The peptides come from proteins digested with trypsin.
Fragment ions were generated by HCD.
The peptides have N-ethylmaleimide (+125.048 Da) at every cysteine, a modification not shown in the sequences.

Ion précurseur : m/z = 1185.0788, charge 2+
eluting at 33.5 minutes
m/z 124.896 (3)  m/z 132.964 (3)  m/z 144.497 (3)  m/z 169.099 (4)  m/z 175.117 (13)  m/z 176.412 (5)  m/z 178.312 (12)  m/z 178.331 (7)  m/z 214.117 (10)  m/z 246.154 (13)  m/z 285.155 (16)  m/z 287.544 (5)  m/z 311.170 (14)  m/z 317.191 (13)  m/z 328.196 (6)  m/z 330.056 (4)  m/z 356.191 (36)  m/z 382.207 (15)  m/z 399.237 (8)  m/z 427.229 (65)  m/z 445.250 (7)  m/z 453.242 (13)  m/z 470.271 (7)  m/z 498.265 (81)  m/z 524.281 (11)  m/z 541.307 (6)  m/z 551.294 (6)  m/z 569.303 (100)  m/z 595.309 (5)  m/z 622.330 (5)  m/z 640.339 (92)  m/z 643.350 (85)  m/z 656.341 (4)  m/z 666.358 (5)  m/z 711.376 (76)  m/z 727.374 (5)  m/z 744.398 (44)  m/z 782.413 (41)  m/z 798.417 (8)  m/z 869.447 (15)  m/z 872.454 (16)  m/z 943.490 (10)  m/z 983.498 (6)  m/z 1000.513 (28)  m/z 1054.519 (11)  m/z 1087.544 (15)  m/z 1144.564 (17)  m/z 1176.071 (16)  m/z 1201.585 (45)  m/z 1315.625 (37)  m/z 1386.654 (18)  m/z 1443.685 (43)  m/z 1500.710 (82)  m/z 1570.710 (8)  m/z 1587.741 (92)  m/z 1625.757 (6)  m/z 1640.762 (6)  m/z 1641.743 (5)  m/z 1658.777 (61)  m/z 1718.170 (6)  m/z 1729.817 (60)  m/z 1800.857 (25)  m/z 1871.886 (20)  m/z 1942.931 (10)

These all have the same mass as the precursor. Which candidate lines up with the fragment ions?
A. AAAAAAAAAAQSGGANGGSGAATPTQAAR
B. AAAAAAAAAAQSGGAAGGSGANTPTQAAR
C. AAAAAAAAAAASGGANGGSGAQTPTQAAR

It is C, AAAAAAAAAAASGGANGGSGAQTPTQAAR.

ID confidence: 99%
Assignments: 569.303: b8, 1587.741: y18, 640.339: b9, 643.350: y6, 1500.710: y17, 498.265: b7, 711.376: b10, 427.229: b6, 1658.777: y19, 1729.817: y20, 1201.585: y13, 744.398: y7, 1443.685: y16, 782.413: b11, 1315.625: y14, 356.191: b5, 1000.513: y10, 1800.857: y21, 1871.886: y22, 1386.654: y15, 1144.564: y12, 285.155: b4, 872.454: y8, 1176.071: precursor-H2O^2, 869.447: b12, 1087.544: y11, 317.191: y3, 175.117: y1, 246.154: y2, 1054.519: b15, 943.490: y9, 1942.931: y23, 214.117: b3, 1570.710: y18-NH3, 399.237: a6, 470.271: a7, 445.250: y4, 1640.762: y19-H2O, 541.307: a8, 551.294: b8-H2O, 1625.757: b22, 328.196: a5, 1641.743: y19-NH3, 727.374: y7-NH3, 622.330: b9-H2O